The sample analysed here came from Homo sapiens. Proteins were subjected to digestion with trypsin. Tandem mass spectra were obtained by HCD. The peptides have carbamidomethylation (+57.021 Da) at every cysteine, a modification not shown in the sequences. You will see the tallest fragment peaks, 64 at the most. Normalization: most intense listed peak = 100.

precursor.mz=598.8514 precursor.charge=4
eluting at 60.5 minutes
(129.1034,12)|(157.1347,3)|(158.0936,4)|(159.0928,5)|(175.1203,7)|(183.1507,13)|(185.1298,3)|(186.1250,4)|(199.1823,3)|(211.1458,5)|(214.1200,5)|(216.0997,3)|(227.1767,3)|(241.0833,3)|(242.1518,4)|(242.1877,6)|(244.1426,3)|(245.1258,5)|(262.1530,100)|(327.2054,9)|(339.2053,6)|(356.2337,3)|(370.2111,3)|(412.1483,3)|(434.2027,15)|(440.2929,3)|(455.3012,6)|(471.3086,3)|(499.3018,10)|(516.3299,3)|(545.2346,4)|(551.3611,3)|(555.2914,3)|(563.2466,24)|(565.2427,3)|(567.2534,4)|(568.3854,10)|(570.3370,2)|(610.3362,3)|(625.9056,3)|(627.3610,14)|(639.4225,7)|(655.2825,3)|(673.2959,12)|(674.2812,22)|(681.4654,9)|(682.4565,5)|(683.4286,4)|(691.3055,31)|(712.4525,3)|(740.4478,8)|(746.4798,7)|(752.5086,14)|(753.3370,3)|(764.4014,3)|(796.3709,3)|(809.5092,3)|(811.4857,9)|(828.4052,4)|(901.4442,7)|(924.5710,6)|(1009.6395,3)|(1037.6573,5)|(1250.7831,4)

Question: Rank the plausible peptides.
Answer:
1. LKNVLLALQTRLQPLQEGDSR	98%

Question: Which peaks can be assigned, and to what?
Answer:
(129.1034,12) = ?|(157.1347,3) = int(LA-CO)|(158.0936,4) = y1-NH3+|(159.0928,5) = ?|(175.1203,7) = y1+|(183.1507,13) = int(PL-CO)|(185.1298,3) = int(LA)|(186.1250,4) = int(NV-CO)|(199.1823,3) = int(LL-CO)|(211.1458,5) = int(PL)|(214.1200,5) = int(NV)|(216.0997,3) = ?|(227.1767,3) = int(LL)|(241.0833,3) = ?|(242.1518,4) = int(LQ)|(242.1877,6) = b2+|(244.1426,3) = y2-H2O+|(245.1258,5) = y2-NH3+|(262.1530,100) = y2+|(327.2054,9) = int(NVL)|(339.2053,6) = b3-NH3+|(356.2337,3) = b3+|(370.2111,3) = ?|(412.1483,3) = ?|(434.2027,15) = y4+|(440.2929,3) = int(NVLL)|(455.3012,6) = b4+|(471.3086,3) = ?|(499.3018,10) = int(LQTR)|(516.3299,3) = ?|(545.2346,4) = y5-H2O+|(551.3611,3) = b5-NH3+|(555.2914,3) = ?|(563.2466,24) = y5+|(565.2427,3) = ?|(567.2534,4) = ?|(568.3854,10) = b5+|(570.3370,2) = ?|(610.3362,3) = ?|(625.9056,3) = b11++|(627.3610,14) = ?|(639.4225,7) = ?|(655.2825,3) = ?|(673.2959,12) = y6-H2O+|(674.2812,22) = y6-NH3+|(681.4654,9) = b6+|(682.4565,5) = ?|(683.4286,4) = ?|(691.3055,31) = y6+|(712.4525,3) = ?|(740.4478,8) = ?|(746.4798,7) = b13++|(752.5086,14) = b7+|(753.3370,3) = ?|(764.4014,3) = y13++|(796.3709,3) = ?|(809.5092,3) = ?|(811.4857,9) = ?|(828.4052,4) = ?|(901.4442,7) = y8+|(924.5710,6) = ?|(1009.6395,3) = ?|(1037.6573,5) = ?|(1250.7831,4) = ?

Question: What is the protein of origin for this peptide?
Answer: Follistatin-related protein 4 (FSTL4, Q6MZW2), residues 148 to 168.

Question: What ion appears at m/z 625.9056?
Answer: The peak at m/z 625.9056 belongs to b11++, i.e. the first 11 residues (LKNVLLALQTR), charge 2+.

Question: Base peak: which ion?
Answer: m/z 262.1530 corresponds to y2+, i.e. the last 2 residues (SR), charge 1+.